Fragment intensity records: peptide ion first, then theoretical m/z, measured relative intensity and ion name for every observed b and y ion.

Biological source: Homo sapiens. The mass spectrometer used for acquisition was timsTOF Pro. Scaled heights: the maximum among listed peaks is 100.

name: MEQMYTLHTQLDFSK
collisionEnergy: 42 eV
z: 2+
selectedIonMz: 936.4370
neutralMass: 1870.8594
msms:
- [389.149, 65.8, "b3"]
- [496.240, 100.0, "y4"]
- [784.300, 88.6, "b6"]
- [975.489, 78.5, "y8"]
- [1034.443, 64.6, "b8"]

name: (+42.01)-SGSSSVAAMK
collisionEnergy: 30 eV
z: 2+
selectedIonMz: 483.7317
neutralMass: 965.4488
msms:
- [278.153, 78.3, "y2"]
- [349.190, 63.0, "y3"]
- [361.135, 63.0, "b4"]
- [420.228, 81.2, "y4"]
- [519.296, 50.0, "y5"]
- [606.328, 100.0, "y6"]
- [618.273, 84.1, "b7"]
- [693.360, 55.8, "y7"]
- [780.392, 44.9, "y8"]
- [837.413, 47.1, "y9"]

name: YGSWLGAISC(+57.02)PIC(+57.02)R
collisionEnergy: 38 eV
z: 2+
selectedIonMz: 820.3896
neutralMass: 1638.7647
msms:
- [545.286, 31.2, "y4"]
- [607.287, 68.1, "b5"]
- [664.309, 58.9, "b6"]
- [705.317, 49.6, "y5"]
- [735.346, 46.8, "b7"]
- [792.349, 100.0, "y6"]
- [905.433, 83.7, "y7"]
- [1033.492, 63.1, "y9"]
- [1332.655, 36.9, "y11"]

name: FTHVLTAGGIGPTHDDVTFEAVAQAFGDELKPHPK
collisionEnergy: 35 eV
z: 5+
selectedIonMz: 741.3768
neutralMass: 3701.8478
msms:
- [381.224, 87.6, "y3"]
- [386.182, 73.1, "b3"]
- [414.224, 53.1, "b8^2"]
- [478.277, 10.3, "y4"]
- [485.251, 88.3, "b4"]
- [510.777, 81.4, "y9^2"]
- [598.335, 67.6, "b5"]
- [606.372, 63.4, "y5"]
- [619.830, 70.4, "y11^2"]
- [683.859, 100.0, "y12^2"]
- [699.382, 69.7, "b6"]
- [719.378, 92.4, "y13^2"]
- [719.456, 26.9, "y6"]
- [768.912, 72.4, "y14^2"]
- [770.420, 84.8, "b7"]
- [804.431, 81.4, "y15^2"]
- [810.394, 84.8, "b16^2"]
- [827.441, 34.5, "b8"]
- [859.928, 57.9, "b17^2"]
- [868.952, 70.4, "y16^2"]
- [884.462, 44.1, "b9"]
- [910.452, 55.2, "b18^2"]
- [963.526, 70.4, "y8"]
- [983.987, 46.9, "b19^2"]
- [997.547, 42.7, "b10"]
- [1020.547, 52.4, "y9"]
- [1084.026, 56.5, "b21^2"]
- [1133.561, 75.9, "b22^2"]
- [1167.616, 62.1, "y10"]

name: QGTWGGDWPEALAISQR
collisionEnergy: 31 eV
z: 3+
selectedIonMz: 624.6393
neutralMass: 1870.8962
msms:
- [287.135, 33.0, "b3"]
- [473.214, 25.7, "b4"]
- [492.777, 100.0, "y9^2"]
- [503.294, 33.0, "y4"]
- [530.236, 43.5, "b5"]
- [574.331, 78.5, "y5"]
- [687.415, 24.6, "y6"]
- [702.284, 48.7, "b7"]
- [758.452, 18.3, "y7"]
- [887.495, 27.2, "y8"]
- [888.363, 30.4, "b8"]
- [984.547, 39.8, "y9"]
- [985.416, 24.1, "b9"]
- [1185.496, 21.5, "b11"]

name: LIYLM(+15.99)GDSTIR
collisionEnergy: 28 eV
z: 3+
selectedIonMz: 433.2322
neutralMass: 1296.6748
msms:
- [389.251, 40.0, "y3"]
- [476.283, 91.2, "y4"]
- [536.261, 83.2, "y9^2"]
- [591.310, 48.0, "y5"]
- [707.380, 100.0, "b6"]
- [822.407, 61.6, "b7"]
- [909.439, 46.4, "b8"]

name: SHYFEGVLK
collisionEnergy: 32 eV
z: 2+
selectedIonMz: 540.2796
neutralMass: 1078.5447
msms:
- [225.098, 69.6, "b2"]
- [260.197, 45.3, "y2"]
- [388.162, 66.8, "b3"]
- [535.230, 53.6, "b4"]
- [545.329, 93.9, "y5"]
- [664.273, 53.6, "b5"]
- [692.398, 45.8, "y6"]
- [721.294, 100.0, "b6"]
- [820.362, 55.8, "b7"]
- [855.461, 75.7, "y7"]

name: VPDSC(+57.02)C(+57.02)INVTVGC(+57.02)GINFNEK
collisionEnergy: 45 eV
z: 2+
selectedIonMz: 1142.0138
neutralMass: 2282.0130
msms:
- [651.310, 98.1, "y5"]
- [764.394, 66.4, "y6"]
- [821.415, 100.0, "y7"]
- [832.333, 45.8, "b7"]
- [1137.536, 43.9, "y10"]
- [1238.583, 53.3, "y11"]

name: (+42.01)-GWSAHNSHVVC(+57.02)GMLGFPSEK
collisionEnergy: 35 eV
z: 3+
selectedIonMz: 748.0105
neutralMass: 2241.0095
msms:
- [276.155, 6.4, "y2"]
- [363.187, 38.4, "y3"]
- [373.151, 100.0, "b3"]
- [444.188, 30.8, "b4"]
- [483.242, 10.5, "y9^2"]
- [563.257, 10.9, "y10^2"]
- [581.247, 11.8, "b5"]
- [607.309, 12.4, "y5"]
- [662.325, 16.8, "y12^2"]
- [831.392, 6.0, "y15^2"]
- [891.896, 10.1, "b16^2"]
- [899.922, 21.7, "y16^2"]
- [908.455, 7.4, "y8"]
- [919.381, 12.3, "b8"]
- [935.440, 19.3, "y17^2"]
- [940.422, 16.5, "b17^2"]
- [965.476, 8.8, "y9"]
- [983.938, 11.1, "b18^2"]

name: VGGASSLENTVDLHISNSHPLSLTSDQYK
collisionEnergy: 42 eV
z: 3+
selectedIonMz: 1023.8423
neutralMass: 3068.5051
msms:
- [438.235, 46.1, "y3"]
- [576.301, 78.3, "y10^2"]
- [845.426, 85.3, "y15^2"]
- [913.955, 62.3, "y16^2"]
- [916.437, 14.7, "b10"]
- [941.457, 37.8, "y8"]
- [959.966, 52.4, "b19^2"]
- [970.497, 61.5, "y17^2"]
- [1028.011, 16.8, "y18^2"]
- [1151.594, 17.5, "y10"]
- [1185.090, 60.8, "y21^2"]
- [1249.612, 67.1, "y22^2"]
- [1306.154, 100.0, "y23^2"]
- [1393.186, 41.3, "y25^2"]

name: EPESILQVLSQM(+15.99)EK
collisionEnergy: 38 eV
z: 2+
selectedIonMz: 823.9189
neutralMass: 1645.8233
msms:
- [423.191, 50.9, "y3"]
- [551.249, 100.0, "y4"]
- [556.261, 22.0, "b5"]
- [638.281, 28.0, "y5"]
- [669.345, 64.9, "b6"]
- [751.365, 39.7, "y6"]
- [797.404, 43.5, "b7"]
- [850.434, 35.1, "y7"]
- [896.472, 30.8, "b8"]
- [978.492, 40.6, "y8"]
- [1091.577, 39.7, "y9"]